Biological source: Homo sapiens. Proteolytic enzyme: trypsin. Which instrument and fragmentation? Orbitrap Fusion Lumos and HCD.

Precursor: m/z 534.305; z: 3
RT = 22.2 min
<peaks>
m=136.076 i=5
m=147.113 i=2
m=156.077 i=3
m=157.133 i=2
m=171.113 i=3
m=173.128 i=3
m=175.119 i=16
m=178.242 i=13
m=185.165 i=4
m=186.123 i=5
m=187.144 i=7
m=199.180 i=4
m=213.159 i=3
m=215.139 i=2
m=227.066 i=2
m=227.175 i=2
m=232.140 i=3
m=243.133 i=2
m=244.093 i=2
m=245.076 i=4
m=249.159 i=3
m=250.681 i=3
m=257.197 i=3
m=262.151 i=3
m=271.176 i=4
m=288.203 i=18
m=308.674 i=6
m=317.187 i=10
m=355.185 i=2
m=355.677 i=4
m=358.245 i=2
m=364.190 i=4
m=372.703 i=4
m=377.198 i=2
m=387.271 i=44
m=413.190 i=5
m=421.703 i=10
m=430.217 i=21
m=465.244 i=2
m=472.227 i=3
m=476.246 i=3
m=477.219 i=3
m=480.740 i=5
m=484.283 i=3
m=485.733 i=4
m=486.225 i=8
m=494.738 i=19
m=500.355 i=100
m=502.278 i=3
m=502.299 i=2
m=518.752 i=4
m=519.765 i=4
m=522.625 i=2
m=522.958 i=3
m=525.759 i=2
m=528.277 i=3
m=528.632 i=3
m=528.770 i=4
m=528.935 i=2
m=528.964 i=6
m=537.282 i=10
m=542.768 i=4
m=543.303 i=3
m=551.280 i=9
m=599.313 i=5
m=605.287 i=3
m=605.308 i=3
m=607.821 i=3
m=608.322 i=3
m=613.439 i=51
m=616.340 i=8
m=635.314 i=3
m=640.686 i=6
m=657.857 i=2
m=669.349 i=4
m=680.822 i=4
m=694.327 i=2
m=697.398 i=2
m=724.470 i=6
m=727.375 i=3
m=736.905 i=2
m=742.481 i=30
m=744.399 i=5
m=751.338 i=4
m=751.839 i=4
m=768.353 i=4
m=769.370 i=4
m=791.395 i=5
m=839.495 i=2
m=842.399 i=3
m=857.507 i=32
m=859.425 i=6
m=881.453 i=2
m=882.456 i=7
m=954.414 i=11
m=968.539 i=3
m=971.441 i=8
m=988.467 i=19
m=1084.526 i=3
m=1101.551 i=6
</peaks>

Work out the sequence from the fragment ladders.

The neutral mass of the precursor (m/z 534.305, 3+) is 1599.893 Da.

Stepping through the y ions from the C-terminus, beginning from water plus a proton (19.018):
y1 175.119: +156.101 = R
y2 288.203: +113.084 = L/I
y3 387.271: +99.068 = V
y4 500.355: +113.084 = L/I
y5 613.439: +113.084 = L/I
y6 742.481: +129.042 = E
y7 857.507: +115.026 = D
The gap from the last y ion to the whole peptide (MH+) is 743.39, which corresponds to unidentified residues

The b series is read from the N-terminus and starts from a proton (1.007):
b2 257.197: +256.190 = possibly K + K
b3 358.245: +101.048 = T
b5 502.299: +144.054 = possibly G + S (order not shown)
b6 616.340: +114.041 = N
b7 744.399: +128.059 = Q
b8 859.425: +115.026 = D
b9 988.467: +129.042 = E
b10 1101.551: +113.084 = L/I

Putting the steps together: <256.190>T<144.054>NQDELLVLR. This is not a full sequence. L is written for L/I.

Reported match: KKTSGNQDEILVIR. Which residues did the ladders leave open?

256.190: KK, 256.190 by calculation
144.054: SG, 144.053 by calculation
Calculated mass 1599.894 Da; observed 1599.893 Da.

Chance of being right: 99%
Ions assigned: y1 175.119; y2 288.203; y3 387.271; y4 500.355; y4^2 250.681; y5 613.439; y6 742.481; y7 857.507; y13^2 736.905; b2 257.197; b3 358.245; b5 502.299; b6 616.340; b6^2 308.674; b7 744.399; b7^2 372.703; b8 859.425; b8^2 430.217; b9 988.467; b9^2 494.738; b10 1101.551; b10^2 551.280; b11^2 607.821; y2-17 271.176; y6-18 724.470; y7-18 839.495; y8-17 968.539; b3-17^2 171.113; b5-18 484.283; b6-17 599.313; b7-17 727.375; b7-17^2 364.190; b8-17 842.399; b8-17^2 421.703; b9-17 971.441; b9-18^2 485.733; b9-17^2 486.225; b10-17 1084.526; b10-17^2 542.768; precursor-17^3 528.632; internal LV-28 185.165; internal IL-28 199.180; internal LV 213.159; internal EI-28 215.139; internal DE-18 227.066; internal IL 227.175; internal EI 243.133; internal QD 244.093; internal DE 245.076; b11^2 isotope 608.322